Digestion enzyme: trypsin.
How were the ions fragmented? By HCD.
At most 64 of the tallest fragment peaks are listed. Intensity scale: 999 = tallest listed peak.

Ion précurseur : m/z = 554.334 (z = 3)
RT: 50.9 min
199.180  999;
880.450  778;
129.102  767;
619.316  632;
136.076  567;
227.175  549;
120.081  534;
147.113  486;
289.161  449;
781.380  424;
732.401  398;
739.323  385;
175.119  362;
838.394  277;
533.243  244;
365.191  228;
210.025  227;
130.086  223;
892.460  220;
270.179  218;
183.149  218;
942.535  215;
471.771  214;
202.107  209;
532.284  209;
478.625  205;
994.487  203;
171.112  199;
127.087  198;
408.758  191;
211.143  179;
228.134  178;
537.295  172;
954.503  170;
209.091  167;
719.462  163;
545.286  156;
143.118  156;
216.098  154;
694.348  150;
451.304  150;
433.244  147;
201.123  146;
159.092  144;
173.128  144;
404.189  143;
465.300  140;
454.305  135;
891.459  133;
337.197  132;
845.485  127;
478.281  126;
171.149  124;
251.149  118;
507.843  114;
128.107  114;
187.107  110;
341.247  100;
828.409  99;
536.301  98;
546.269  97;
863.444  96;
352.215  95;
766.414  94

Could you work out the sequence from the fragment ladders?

The precursor has m/z 554.334 and charge 3+, which gives a neutral mass of 1659.980 Da.

y ions: C-terminus first, starting mass water plus a proton (19.018):
y1 175.119: +156.101 = R
y2 289.161: +114.042 = N
y3 404.189: +115.028 = D
y4 532.284: +128.095 = K
y5 619.316: +87.032 = S
y6 732.401: +113.085 = L/I
y7 845.485: +113.084 = L/I
y8 942.535: +97.050 = P
What remains between the final y ion and the whole peptide (MH+)? 718.45 = an unresolved gap

b series | from N-terminus | start H+ (1.007):
b? 228.134: +227.127 = tentatively A + R, or L/I + N, or Q + V, order unknown
b? 365.191: +137.057 = H
b? 478.281: +113.090 = L/I
b? 719.462: +241.181 = tentatively K + L/I, order unknown

Sequence with mass gaps: (227.127 Da)HL(241.181 Da)PLLSKDNR. Any L could be I.

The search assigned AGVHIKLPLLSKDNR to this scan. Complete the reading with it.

Gap 227.127 -> AGV (227.127)
Gap 241.181 -> KL (241.179)
Whole peptide: calculated 1659.978 Da, measured 1659.980.

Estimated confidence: confident, 99%
Fragment assignments: y1 = 175.119; y2 = 289.161; y3 = 404.189; y4 = 532.284; y5 = 619.316; y6 = 732.401; y7 = 845.485; y8 = 942.535; y8 2+ = 471.771; y12 3+ = 478.625; b3 = 228.134; b4 = 365.191; b5 = 478.281; b7 = 719.462; b8 2+ = 408.758; b9 2+ = 465.300; a4 = 337.197
Likely interfering peptide: IGVVGGSDFEK, 2+, precursor 554.29. Ions: y1 = 147.113; b2 = 171.112; b3 = 270.179; y7 = 739.323; y8 = 838.394; y10 = 994.487